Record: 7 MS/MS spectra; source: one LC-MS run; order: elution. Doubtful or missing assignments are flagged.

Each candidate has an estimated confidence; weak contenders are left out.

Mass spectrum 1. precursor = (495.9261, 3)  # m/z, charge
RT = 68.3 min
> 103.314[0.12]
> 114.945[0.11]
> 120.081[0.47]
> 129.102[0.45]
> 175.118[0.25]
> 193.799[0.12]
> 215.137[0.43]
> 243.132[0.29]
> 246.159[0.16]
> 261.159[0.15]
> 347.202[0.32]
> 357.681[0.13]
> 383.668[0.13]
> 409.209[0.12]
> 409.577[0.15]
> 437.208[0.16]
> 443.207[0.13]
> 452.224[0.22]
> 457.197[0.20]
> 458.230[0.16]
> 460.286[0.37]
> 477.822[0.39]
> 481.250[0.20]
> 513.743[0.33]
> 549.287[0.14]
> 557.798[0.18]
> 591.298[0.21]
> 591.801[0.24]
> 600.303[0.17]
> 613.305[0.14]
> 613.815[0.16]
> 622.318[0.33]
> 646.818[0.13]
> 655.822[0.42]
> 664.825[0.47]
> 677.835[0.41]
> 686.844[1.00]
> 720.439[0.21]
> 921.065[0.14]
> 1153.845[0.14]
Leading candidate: IEEIKDFLLTAR, carrying a calcium ion in place of two protons (+37.947 Da) at an undetermined site - very likely, 90%
Peaks accounted for:
> 103.314[0.12] [none]
> 114.945[0.11] [none]
> 120.081[0.47] [Imm-F]
> 129.102[0.45] [none]
> 175.118[0.25] [y1]
> 193.799[0.12] [none]
> 215.137[0.43] [a2]
> 243.132[0.29] [b2]
> 246.159[0.16] [y2]
> 261.159[0.15] [internal-FL]
> 347.202[0.32] [y3]
> 357.681[0.13] [none]
> 383.668[0.13] [b6++]
> 409.209[0.12] [none]
> 409.577[0.15] [none]
> 437.208[0.16] [y7++]
> 443.207[0.13] [none]
> 452.224[0.22] [none]
> 457.197[0.20] [b7++]
> 458.230[0.16] [y11+++]
> 460.286[0.37] [y4]
> 477.822[0.39] [none]
> 481.250[0.20] [none]
> 513.743[0.33] [b8++]
> 549.287[0.14] [y9-NH3++]
> 557.798[0.18] [y9++]
> 591.298[0.21] [none]
> 591.801[0.24] [none]
> 600.303[0.17] [none]
> 613.305[0.14] [y10-H2O++]
> 613.815[0.16] [y10-NH3++]
> 622.318[0.33] [y10++]
> 646.818[0.13] [none]
> 655.822[0.42] [none]
> 664.825[0.47] [none]
> 677.835[0.41] [y11-H2O++]
> 686.844[1.00] [y11++]
> 720.439[0.21] [y6]
> 921.065[0.14] [none]
> 1153.845[0.14] [none]

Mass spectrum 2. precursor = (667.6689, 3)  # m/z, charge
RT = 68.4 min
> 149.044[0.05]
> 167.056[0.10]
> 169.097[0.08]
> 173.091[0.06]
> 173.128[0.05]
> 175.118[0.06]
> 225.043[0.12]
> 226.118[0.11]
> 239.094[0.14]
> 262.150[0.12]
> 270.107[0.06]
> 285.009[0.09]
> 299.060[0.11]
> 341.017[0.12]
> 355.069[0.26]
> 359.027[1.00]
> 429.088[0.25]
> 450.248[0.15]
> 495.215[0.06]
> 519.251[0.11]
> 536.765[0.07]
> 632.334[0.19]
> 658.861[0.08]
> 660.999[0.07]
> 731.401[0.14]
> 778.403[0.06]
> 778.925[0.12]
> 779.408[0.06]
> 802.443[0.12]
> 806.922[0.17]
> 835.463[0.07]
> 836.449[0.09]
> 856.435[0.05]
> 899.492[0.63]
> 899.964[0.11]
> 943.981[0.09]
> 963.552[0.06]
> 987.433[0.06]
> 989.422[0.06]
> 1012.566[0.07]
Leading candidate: EASVGPAQPQLPAVLQESR, carrying an aluminium ion in place of three protons (+23.958 Da) at an undetermined site - very likely, 90%
Peaks accounted for:
> 149.044[0.05] [none]
> 167.056[0.10] [none]
> 169.097[0.08] [none]
> 173.091[0.06] [none]
> 173.128[0.05] [none]
> 175.118[0.06] [y1]
> 225.043[0.12] [b2]
> 226.118[0.11] [internal-GPA]
> 239.094[0.14] [none]
> 262.150[0.12] [y2]
> 270.107[0.06] [none]
> 285.009[0.09] [none]
> 299.060[0.11] [none]
> 341.017[0.12] [none]
> 355.069[0.26] [none]
> 359.027[1.00] [none]
> 429.088[0.25] [none]
> 450.248[0.15] [y8++]
> 495.215[0.06] [none]
> 519.251[0.11] [y4]
> 536.765[0.07] [none]
> 632.334[0.19] [y5]
> 658.861[0.08] [none]
> 660.999[0.07] [none]
> 731.401[0.14] [y6]
> 778.403[0.06] [none]
> 778.925[0.12] [none]
> 779.408[0.06] [none]
> 802.443[0.12] [y7]
> 806.922[0.17] [none]
> 835.463[0.07] [none]
> 836.449[0.09] [none]
> 856.435[0.05] [none]
> 899.492[0.63] [y8]
> 899.964[0.11] [none]
> 943.981[0.09] [none]
> 963.552[0.06] [none]
> 987.433[0.06] [none]
> 989.422[0.06] [b10]
> 1012.566[0.07] [y9]

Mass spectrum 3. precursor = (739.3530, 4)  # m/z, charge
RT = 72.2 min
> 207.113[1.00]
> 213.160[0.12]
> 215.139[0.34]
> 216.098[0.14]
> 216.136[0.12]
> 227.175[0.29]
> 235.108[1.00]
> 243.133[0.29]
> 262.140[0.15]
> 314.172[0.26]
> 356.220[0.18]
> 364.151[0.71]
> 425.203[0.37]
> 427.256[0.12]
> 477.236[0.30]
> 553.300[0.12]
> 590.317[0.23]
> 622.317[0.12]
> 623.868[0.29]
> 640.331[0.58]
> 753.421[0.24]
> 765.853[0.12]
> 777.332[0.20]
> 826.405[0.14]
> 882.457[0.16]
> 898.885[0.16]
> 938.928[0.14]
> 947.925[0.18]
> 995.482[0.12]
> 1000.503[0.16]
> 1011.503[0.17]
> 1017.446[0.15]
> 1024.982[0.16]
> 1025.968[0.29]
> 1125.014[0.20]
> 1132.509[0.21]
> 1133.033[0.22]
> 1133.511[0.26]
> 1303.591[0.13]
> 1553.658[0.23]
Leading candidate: YAELLVSQGVVNQPEYEEEISKYDK plus an aluminium ion in place of three protons (+23.958 Da), site not determined - very likely, 90%
Peaks accounted for:
> 207.113[1.00] [a2]
> 213.160[0.12] [internal-LV]
> 215.139[0.34] [internal-EL-CO]
> 216.098[0.14] [internal-SQ]
> 216.136[0.12] [internal-SK]
> 227.175[0.29] [internal-LL]
> 235.108[1.00] [b2]
> 243.133[0.29] [internal-EL]
> 262.140[0.15] [y2]
> 314.172[0.26] [internal-AEL]
> 356.220[0.18] [internal-ELL]
> 364.151[0.71] [b3]
> 425.203[0.37] [y3]
> 427.256[0.12] [internal-AELL]
> 477.236[0.30] [b4]
> 553.300[0.12] [y4]
> 590.317[0.23] [b5]
> 622.317[0.12] [y5-H2O]
> 623.868[0.29] [none]
> 640.331[0.58] [y5]
> 753.421[0.24] [y6]
> 765.853[0.12] [none]
> 777.332[0.20] [y12++]
> 826.405[0.14] [none]
> 882.457[0.16] [y7]
> 898.885[0.16] [none]
> 938.928[0.14] [none]
> 947.925[0.18] [y15++]
> 995.482[0.12] [none]
> 1000.503[0.16] [none]
> 1011.503[0.17] [y8]
> 1017.446[0.15] [y17-NH3++]
> 1024.982[0.16] [none]
> 1025.968[0.29] [y17++]
> 1125.014[0.20] [none]
> 1132.509[0.21] [none]
> 1133.033[0.22] [none]
> 1133.511[0.26] [y19++]
> 1303.591[0.13] [none]
> 1553.658[0.23] [y12]

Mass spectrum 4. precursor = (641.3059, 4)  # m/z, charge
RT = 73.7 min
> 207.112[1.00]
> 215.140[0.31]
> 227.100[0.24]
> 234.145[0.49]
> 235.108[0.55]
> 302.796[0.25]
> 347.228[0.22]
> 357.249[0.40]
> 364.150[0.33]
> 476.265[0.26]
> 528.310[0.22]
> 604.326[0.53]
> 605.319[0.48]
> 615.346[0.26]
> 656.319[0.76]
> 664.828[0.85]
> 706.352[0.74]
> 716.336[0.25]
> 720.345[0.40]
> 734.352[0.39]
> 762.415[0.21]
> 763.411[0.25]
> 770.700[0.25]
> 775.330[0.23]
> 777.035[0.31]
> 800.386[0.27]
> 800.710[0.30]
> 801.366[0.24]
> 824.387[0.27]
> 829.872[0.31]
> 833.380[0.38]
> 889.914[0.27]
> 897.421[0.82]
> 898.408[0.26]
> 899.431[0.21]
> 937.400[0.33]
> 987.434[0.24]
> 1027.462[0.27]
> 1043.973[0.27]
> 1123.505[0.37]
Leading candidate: YAELLVSQGVVNQPEYEEEISK, carrying a potassium ion in place of a proton (+37.956 Da) at an undetermined site - very likely, 90%
Peaks accounted for:
> 207.112[1.00] [a2]
> 215.140[0.31] [none]
> 227.100[0.24] [none]
> 234.145[0.49] [y2]
> 235.108[0.55] [b2]
> 302.796[0.25] [none]
> 347.228[0.22] [y3]
> 357.249[0.40] [none]
> 364.150[0.33] [b3]
> 476.265[0.26] [y4]
> 528.310[0.22] [none]
> 604.326[0.53] [none]
> 605.319[0.48] [y5]
> 615.346[0.26] [none]
> 656.319[0.76] [none]
> 664.828[0.85] [none]
> 706.352[0.74] [none]
> 716.336[0.25] [y6-H2O]
> 720.345[0.40] [none]
> 734.352[0.39] [y6]
> 762.415[0.21] [none]
> 763.411[0.25] [none]
> 770.700[0.25] [none]
> 775.330[0.23] [none]
> 777.035[0.31] [none]
> 800.386[0.27] [none]
> 800.710[0.30] [none]
> 801.366[0.24] [y13++]
> 824.387[0.27] [none]
> 829.872[0.31] [y14++]
> 833.380[0.38] [none]
> 889.914[0.27] [none]
> 897.421[0.82] [y7]
> 898.408[0.26] [none]
> 899.431[0.21] [none]
> 937.400[0.33] [y16++]
> 987.434[0.24] [none]
> 1027.462[0.27] [none]
> 1043.973[0.27] [none]
> 1123.505[0.37] [none]

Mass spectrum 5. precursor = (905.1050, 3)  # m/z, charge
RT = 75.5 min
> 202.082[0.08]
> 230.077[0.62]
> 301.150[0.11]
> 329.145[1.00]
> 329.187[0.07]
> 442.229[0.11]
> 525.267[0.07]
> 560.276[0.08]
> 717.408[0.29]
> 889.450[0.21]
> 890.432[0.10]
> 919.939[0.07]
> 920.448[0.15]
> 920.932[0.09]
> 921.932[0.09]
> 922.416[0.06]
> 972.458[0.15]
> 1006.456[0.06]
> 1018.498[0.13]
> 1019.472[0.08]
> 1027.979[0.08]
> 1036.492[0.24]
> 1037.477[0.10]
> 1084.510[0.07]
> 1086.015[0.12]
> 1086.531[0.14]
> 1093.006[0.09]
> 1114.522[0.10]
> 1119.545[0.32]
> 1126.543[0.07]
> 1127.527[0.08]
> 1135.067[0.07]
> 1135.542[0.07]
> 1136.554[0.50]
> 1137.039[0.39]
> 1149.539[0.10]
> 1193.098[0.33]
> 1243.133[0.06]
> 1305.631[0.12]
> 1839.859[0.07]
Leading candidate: NDVITVQTPAFAESVTEGDVRWEK and a sodium ion in place of a proton (+21.982 Da), position not fixed by the fragments - very likely, 90%
Peaks accounted for:
> 202.082[0.08] [a2]
> 230.077[0.62] [b2]
> 301.150[0.11] [a3]
> 329.145[1.00] [b3]
> 329.187[0.07] [none]
> 442.229[0.11] [b4]
> 525.267[0.07] [b5-H2O]
> 560.276[0.08] [y9++]
> 717.408[0.29] [y5]
> 889.450[0.21] [y7]
> 890.432[0.10] [none]
> 919.939[0.07] [none]
> 920.448[0.15] [none]
> 920.932[0.09] [none]
> 921.932[0.09] [y16++]
> 922.416[0.06] [none]
> 972.458[0.15] [y17++]
> 1006.456[0.06] [none]
> 1018.498[0.13] [y8]
> 1019.472[0.08] [none]
> 1027.979[0.08] [y18-NH3++]
> 1036.492[0.24] [y18++]
> 1037.477[0.10] [none]
> 1084.510[0.07] [none]
> 1086.015[0.12] [y19++]
> 1086.531[0.14] [none]
> 1093.006[0.09] [none]
> 1114.522[0.10] [none]
> 1119.545[0.32] [y9]
> 1126.543[0.07] [b21++]
> 1127.527[0.08] [y20-H2O++]
> 1135.067[0.07] [none]
> 1135.542[0.07] [none]
> 1136.554[0.50] [y20++]
> 1137.039[0.39] [none]
> 1149.539[0.10] [none]
> 1193.098[0.33] [y21++]
> 1243.133[0.06] [none]
> 1305.631[0.12] [y11]
> 1839.859[0.07] [none]

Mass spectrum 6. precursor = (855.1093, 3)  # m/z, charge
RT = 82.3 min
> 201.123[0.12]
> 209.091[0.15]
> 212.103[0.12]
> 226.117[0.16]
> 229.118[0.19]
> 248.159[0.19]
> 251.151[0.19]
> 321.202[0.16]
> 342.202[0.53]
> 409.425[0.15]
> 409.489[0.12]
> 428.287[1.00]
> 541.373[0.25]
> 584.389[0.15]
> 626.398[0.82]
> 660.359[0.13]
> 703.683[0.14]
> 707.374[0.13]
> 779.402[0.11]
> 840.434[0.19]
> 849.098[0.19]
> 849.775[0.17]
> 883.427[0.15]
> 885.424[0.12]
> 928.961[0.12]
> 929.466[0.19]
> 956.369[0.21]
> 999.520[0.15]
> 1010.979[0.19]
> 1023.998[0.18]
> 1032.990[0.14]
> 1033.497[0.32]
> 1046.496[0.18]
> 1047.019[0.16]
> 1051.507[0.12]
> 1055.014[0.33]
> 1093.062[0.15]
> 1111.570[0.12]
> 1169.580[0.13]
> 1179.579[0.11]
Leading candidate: IDIIPNPQERTLTLVDTGIGMTK and a calcium ion in place of two protons (+37.947 Da), position not fixed by the fragments - toss-up, 40%
Peaks accounted for:
> 201.123[0.12] [a2]
> 209.091[0.15] [none]
> 212.103[0.12] [none]
> 226.117[0.16] [none]
> 229.118[0.19] [b2]
> 248.159[0.19] [y2]
> 251.151[0.19] [none]
> 321.202[0.16] [none]
> 342.202[0.53] [b3]
> 409.425[0.15] [none]
> 409.489[0.12] [none]
> 428.287[1.00] [none]
> 541.373[0.25] [none]
> 584.389[0.15] [none]
> 626.398[0.82] [none]
> 660.359[0.13] [none]
> 703.683[0.14] [none]
> 707.374[0.13] [y7]
> 779.402[0.11] [none]
> 840.434[0.19] [none]
> 849.098[0.19] [p-H2O+++]
> 849.775[0.17] [none]
> 883.427[0.15] [none]
> 885.424[0.12] [none]
> 928.961[0.12] [b16++]
> 929.466[0.19] [b16++ isotope]
> 956.369[0.21] [none]
> 999.520[0.15] [none]
> 1010.979[0.19] [none]
> 1023.998[0.18] [none]
> 1032.990[0.14] [none]
> 1033.497[0.32] [none]
> 1046.496[0.18] [y19-NH3++]
> 1047.019[0.16] [none]
> 1051.507[0.12] [none]
> 1055.014[0.33] [y19++]
> 1093.062[0.15] [b20++]
> 1111.570[0.12] [y20++]
> 1169.580[0.13] [none]
> 1179.579[0.11] [none]

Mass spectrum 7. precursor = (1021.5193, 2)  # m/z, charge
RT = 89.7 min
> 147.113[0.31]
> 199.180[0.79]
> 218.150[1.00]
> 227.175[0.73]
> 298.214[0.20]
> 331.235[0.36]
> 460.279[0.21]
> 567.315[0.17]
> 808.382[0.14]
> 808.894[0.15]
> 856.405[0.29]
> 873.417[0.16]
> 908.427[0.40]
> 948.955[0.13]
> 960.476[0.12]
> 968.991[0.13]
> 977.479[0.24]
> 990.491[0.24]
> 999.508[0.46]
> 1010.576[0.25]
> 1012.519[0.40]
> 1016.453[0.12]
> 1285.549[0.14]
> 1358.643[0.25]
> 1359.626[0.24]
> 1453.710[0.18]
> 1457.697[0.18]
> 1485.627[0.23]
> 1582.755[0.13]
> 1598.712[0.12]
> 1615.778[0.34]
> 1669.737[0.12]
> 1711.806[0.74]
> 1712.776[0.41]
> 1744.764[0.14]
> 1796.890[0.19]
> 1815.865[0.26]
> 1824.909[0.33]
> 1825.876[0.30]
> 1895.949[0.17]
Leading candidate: LIAEGTVTLQEFEEEIAK and a sodium ion in place of a proton (+21.982 Da), position not fixed by the fragments - very likely, 90%
Peaks accounted for:
> 147.113[0.31] [y1]
> 199.180[0.79] [a2]
> 218.150[1.00] [y2]
> 227.175[0.73] [b2]
> 298.214[0.20] [b3]
> 331.235[0.36] [y3]
> 460.279[0.21] [y4]
> 567.315[0.17] [b6-H2O]
> 808.382[0.14] [y14++]
> 808.894[0.15] [none]
> 856.405[0.29] [none]
> 873.417[0.16] [none]
> 908.427[0.40] [y16++]
> 948.955[0.13] [none]
> 960.476[0.12] [none]
> 968.991[0.13] [none]
> 977.479[0.24] [none]
> 990.491[0.24] [none]
> 999.508[0.46] [none]
> 1010.576[0.25] [none]
> 1012.519[0.40] [p-H2O++]
> 1016.453[0.12] [y8]
> 1285.549[0.14] [none]
> 1358.643[0.25] [y11]
> 1359.626[0.24] [none]
> 1453.710[0.18] [b13]
> 1457.697[0.18] [y12]
> 1485.627[0.23] [none]
> 1582.755[0.13] [b14]
> 1598.712[0.12] [none]
> 1615.778[0.34] [y14]
> 1669.737[0.12] [none]
> 1711.806[0.74] [b15]
> 1712.776[0.41] [none]
> 1744.764[0.14] [none]
> 1796.890[0.19] [a16]
> 1815.865[0.26] [y16]
> 1824.909[0.33] [b16]
> 1825.876[0.30] [none]
> 1895.949[0.17] [b17]

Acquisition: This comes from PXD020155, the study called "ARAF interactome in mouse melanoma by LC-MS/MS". The sample material stems from Mus musculus. Recorded for this sample: strain: NRAS-mutated mouse melanoma cells; material: cultured melanoma cells; medium: HAM F-12 with 10% fetal bovine serum; extract: anti-ARAF immunoprecipitation, on-bead tryptic digest. Digest: trypsin. The instrument in this experiment was Q Exactive HF-X; ions were fragmented by HCD.